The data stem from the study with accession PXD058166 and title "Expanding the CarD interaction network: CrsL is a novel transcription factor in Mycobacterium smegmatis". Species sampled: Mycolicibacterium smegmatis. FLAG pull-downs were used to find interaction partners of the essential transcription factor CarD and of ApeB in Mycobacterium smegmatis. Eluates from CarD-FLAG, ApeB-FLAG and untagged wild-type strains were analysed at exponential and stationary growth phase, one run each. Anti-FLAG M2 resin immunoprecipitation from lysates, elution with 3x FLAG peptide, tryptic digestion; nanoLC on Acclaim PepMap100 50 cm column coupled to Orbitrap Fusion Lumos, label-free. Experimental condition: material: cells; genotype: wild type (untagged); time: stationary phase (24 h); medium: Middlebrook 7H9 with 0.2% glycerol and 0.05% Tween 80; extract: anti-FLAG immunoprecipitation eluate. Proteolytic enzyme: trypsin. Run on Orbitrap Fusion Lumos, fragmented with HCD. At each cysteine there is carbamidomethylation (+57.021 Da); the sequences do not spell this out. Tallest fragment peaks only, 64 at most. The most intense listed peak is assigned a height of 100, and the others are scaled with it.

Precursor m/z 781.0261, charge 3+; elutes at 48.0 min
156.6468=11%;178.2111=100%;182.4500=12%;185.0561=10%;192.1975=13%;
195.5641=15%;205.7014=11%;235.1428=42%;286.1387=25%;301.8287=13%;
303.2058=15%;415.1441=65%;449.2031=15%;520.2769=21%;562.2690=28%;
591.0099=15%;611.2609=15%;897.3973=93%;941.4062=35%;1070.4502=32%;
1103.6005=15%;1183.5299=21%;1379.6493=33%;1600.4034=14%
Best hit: YVDGLPSDDPVLETYDSYHR [90%]
Modifications: none
Monoisotopic mass: 2340.0546 Da
Intensity explained: 58%
Backbone bonds with an ion: 6 of 19
Protein: Serine/threonine-protein kinase PknG (pknG, A0QQK3)
Measured neutral mass: 2340.056 Da
Stretches of unproven order: Y1-L5, P6-D9, P10-V11, T14-D16, S17-R20
Assignments: 562.2690 -> y4 | 941.4062 -> y7 | 1070.4502 -> y8 | 1183.5299 -> y9 | 1379.6493 -> y11 | 897.3973 -> y15(2+) | 235.1428 -> a2 | 286.1387 -> int. DGL | 415.1441 -> int. PSDD | 611.2609 -> int. PSDDPV